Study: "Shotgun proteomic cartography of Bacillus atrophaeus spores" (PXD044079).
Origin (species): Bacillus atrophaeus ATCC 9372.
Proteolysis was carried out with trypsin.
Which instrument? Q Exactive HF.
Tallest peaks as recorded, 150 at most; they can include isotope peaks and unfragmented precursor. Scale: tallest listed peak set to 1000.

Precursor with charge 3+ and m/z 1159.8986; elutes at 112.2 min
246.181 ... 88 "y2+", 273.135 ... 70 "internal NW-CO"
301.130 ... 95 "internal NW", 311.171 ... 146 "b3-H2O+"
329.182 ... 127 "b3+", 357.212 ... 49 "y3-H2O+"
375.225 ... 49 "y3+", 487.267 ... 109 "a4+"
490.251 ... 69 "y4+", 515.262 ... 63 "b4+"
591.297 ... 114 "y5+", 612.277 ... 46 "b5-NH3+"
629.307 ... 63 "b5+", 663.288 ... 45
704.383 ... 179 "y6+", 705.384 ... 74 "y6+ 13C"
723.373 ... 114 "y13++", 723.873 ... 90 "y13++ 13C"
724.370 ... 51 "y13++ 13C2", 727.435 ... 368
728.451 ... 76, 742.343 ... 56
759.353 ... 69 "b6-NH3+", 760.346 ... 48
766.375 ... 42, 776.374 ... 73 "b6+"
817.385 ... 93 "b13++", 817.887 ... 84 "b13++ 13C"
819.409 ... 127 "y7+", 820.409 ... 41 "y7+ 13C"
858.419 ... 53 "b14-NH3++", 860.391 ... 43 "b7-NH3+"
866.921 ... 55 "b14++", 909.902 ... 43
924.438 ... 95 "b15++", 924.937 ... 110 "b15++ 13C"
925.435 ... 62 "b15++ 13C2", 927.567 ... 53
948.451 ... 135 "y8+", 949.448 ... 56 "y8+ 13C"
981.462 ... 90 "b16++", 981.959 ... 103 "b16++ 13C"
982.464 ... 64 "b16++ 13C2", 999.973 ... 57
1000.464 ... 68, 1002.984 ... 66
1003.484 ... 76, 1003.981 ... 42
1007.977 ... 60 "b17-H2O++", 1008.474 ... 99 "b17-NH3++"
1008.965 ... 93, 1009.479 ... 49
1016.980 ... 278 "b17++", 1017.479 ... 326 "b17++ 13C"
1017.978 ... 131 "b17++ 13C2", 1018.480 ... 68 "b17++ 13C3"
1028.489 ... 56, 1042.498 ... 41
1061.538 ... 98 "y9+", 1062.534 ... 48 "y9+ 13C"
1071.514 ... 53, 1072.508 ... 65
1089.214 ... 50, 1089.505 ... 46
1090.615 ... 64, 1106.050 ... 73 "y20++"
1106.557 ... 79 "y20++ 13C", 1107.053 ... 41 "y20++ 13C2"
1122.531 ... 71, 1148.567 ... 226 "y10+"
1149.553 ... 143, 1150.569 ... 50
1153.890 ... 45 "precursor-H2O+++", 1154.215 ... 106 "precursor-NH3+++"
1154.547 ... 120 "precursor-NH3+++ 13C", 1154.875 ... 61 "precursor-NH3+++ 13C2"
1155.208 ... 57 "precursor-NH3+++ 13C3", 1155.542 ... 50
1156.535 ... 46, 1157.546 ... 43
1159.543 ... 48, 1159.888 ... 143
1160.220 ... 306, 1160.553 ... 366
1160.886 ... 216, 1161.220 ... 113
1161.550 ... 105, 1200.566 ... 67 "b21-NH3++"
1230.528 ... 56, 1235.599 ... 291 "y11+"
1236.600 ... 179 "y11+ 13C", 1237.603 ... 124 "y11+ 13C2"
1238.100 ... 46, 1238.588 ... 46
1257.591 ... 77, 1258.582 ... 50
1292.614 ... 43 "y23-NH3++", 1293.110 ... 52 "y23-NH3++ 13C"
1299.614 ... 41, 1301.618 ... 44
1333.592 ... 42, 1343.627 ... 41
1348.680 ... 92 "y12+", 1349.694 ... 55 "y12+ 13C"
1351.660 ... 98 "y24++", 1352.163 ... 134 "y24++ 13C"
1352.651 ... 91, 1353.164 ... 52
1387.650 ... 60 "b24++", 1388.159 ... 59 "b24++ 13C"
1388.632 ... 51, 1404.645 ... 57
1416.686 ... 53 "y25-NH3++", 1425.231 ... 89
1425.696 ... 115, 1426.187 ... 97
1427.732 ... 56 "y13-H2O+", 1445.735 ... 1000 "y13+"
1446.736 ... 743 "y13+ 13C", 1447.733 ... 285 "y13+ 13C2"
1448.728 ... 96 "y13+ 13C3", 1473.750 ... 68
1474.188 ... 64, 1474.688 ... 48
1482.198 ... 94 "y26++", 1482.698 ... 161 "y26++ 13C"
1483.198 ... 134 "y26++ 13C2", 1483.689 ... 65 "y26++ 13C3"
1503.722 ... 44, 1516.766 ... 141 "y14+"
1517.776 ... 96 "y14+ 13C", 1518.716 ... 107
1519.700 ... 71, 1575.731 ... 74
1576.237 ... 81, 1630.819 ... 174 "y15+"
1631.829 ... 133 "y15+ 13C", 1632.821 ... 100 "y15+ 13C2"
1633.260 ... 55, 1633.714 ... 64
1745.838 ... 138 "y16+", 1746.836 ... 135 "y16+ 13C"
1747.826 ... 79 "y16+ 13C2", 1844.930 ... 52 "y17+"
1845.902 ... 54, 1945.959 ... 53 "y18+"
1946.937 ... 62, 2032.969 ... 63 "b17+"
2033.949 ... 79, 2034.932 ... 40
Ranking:
1. ITNWNFTQFDKHTVDNAPLSSLEDLTDEVK: 0.99
Mods: none | Chemical formula: C154H233N39O53 | Calculated mass: 3476.6736 Da | Error: +0.1 ppm | Bond coverage: 22 of 29 | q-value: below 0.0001 | Taxon: Bacillus atrophaeus | Observed mass: 3476.674 Da